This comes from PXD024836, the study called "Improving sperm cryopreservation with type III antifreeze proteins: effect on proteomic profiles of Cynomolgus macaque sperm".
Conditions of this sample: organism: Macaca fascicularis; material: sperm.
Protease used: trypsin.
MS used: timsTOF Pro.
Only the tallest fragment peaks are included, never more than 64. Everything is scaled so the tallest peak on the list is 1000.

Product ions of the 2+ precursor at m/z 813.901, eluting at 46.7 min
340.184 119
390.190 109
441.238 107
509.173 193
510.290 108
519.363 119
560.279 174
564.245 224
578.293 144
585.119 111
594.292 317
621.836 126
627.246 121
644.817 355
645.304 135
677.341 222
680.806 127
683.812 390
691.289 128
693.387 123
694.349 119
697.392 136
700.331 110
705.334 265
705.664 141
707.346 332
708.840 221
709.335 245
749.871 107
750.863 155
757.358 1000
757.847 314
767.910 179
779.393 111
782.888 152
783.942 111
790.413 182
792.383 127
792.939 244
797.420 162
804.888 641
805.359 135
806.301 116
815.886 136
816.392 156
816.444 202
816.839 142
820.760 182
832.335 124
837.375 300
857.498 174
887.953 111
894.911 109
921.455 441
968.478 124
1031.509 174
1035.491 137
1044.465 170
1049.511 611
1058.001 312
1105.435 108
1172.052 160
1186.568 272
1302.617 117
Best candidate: LPETHQMLLQTC[Carbamidomethyl]R
Probability: 99%
Molecular formula: C68H115N21O21S2 | Share of listed intensity explained: 38% | Backbone bonds with an ion: 9 of 12 | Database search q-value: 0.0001 | Specificity: one end was not made by the enzyme | Order not fixed by the main ion series: Q10-R13
Labelled peaks: b(3) = 340.18, b(4) = 441.24, b(5)-H2O = 560.28, y(4) = 564.25, b(5) = 578.29, y(5) = 677.34, y(11)-NH3++ = 700.33, y(11)++ = 708.84, y(12)++ = 757.36, y(6) = 790.41, p-H2O++ = 804.89, b(7) = 837.38, y(7) = 921.46, y(8)-H2O = 1031.51, y(8) = 1049.51, y(9) = 1186.57